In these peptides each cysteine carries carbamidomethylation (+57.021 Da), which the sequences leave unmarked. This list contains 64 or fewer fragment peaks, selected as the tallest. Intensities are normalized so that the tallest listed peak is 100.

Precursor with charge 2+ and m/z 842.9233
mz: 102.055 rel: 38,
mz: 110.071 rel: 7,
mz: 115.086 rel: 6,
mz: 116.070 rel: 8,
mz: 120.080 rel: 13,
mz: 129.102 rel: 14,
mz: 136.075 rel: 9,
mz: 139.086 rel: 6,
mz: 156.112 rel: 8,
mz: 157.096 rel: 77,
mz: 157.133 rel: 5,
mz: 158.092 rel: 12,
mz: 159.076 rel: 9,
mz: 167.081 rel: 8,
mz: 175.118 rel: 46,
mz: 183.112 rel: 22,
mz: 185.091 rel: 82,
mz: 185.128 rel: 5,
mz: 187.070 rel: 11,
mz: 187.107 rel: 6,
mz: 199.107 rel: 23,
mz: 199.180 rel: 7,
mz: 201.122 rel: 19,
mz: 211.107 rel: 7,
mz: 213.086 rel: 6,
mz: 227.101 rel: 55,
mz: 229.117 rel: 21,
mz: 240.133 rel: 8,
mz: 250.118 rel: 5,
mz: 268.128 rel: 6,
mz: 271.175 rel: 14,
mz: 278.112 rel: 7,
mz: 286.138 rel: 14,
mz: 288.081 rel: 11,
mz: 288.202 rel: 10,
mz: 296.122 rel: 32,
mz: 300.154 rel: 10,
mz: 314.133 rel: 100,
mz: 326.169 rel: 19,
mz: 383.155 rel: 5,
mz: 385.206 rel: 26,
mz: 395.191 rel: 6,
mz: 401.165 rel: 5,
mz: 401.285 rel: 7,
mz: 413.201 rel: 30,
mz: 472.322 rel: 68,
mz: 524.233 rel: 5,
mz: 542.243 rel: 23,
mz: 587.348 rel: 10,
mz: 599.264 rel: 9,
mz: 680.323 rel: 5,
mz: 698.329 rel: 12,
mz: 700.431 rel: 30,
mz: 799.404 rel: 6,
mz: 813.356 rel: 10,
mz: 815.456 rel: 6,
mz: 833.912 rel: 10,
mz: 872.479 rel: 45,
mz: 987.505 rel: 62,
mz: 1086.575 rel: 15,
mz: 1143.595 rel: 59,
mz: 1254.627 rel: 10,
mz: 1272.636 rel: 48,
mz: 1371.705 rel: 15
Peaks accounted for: 314.133 (b3) | 185.091 (b2) | 157.096 (a2) | 472.322 (y4) | 987.505 (y9) | 1143.595 (y11) | 227.101 (internal PE) | 1272.636 (y12) | 175.118 (y1) | 872.479 (y8) | 102.055 (E immonium) | 296.122 (b3-H2O) | 413.201 (b4) | 700.431 (y6) | 385.206 (a4) | 199.107 (internal PE-CO) | 542.243 (b5) | 229.117 (internal EV) | 326.169 (internal PEV) | 201.122 (internal EV-CO) | 1086.575 (y10) | 1371.705 (y13) | 286.138 (a3) | 271.175 (y2-NH3) | 698.329 (b7) | 158.092 (y1-NH3) | 187.070 (internal EG) | 288.081 (internal DGD) | 833.912 (prec-H2O++) | 587.348 (y5) | 1254.627 (y12-H2O) | 300.154 (internal LDA) | 288.202 (y2) | 813.356 (b8) | 599.264 (b6) | 159.076 (internal EG-CO) | 167.081 (b2-H2O) | 401.285 (y3) | 211.107 (internal EV-H2O) | 395.191 (b4-H2O) | 799.404 (y15++) | 815.456 (y7) | 524.233 (b5-H2O) | 157.133 (internal AL-CO) | 401.165 (internal EGVD) | 680.323 (b7-H2O) | 185.128 (internal AL)
Assignment: SPEVEGVDGDLDALIR
Certainty: almost certain
Competing matches: -
Formula: C71H117N19O28
Calculated mass: 1683.8315 Da
Precursor mass error: +0.3 ppm
Share of listed intensity explained: 89%
Cleavages seen: 15 of 15

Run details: The analysed material came from Brugia malayi. The sample: material: microfilariae; time: microfilariae; treatment: PNGase F deglycosylation in 18O water; extract: total tryptic peptides (no enrichment). Peptides were produced with trypsin as the protease. The instrument was Q Exactive, and the fragmentation method was HCD.